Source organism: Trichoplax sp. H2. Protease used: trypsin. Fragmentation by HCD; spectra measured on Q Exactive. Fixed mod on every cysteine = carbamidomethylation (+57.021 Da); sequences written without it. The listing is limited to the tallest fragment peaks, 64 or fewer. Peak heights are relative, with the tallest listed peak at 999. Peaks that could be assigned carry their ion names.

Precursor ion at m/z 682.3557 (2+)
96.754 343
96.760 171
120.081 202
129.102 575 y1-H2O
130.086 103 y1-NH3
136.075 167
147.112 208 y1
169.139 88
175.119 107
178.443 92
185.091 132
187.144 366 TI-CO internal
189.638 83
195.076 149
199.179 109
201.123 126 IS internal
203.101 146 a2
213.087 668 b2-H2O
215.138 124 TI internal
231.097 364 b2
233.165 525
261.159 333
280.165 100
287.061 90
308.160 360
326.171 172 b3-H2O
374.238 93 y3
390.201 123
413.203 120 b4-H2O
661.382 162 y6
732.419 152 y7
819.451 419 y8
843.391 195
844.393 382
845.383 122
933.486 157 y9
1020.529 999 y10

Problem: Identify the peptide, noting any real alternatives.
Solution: ETISNSASSLNLK (firm)